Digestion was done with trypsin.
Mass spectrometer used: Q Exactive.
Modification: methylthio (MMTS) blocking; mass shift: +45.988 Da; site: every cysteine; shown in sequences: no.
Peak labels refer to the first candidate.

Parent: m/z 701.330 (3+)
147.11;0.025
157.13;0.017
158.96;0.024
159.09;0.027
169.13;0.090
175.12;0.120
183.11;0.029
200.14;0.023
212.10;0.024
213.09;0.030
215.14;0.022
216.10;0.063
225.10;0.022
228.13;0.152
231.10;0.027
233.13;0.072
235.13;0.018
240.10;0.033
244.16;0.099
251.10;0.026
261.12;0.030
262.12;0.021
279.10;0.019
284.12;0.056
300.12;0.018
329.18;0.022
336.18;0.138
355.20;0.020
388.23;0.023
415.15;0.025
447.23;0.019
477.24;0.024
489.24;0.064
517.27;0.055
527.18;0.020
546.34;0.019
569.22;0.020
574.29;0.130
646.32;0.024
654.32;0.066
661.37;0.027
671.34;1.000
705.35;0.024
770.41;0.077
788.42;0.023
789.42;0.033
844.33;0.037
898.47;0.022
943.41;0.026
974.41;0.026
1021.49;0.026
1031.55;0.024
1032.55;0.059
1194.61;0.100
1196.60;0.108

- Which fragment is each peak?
    175.12 y1 +R
  388.23 y3 +VN
  517.27 y4 +E
  574.29 y5 +G
  671.34 y6 +P
  336.18 y6^2
  770.41 y7 +V
  898.47 y8 +Q
  228.13 b2 +LN
  489.24 b4 +FN
  974.41 b9
  654.32 y6-NH3
  200.14 a2
  212.10 int(NP)
  213.09 int(PD)
  231.10 int(TE)
  262.12 int(NF)
  284.12 int(PGE)
  300.12 int(PDS)
  415.15 int(PDSD)

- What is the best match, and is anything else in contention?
  LNFNPDSDATEQVPGEVNR - 99%

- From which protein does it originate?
  SIT4-associating protein SAP185 (SAP185, P40856), residues 877 to 895.

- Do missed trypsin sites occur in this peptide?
  There are none.

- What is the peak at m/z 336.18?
  The signal at m/z 336.18 corresponds to y6^2, namely the last 6 residues (PGEVNR), charge 2+.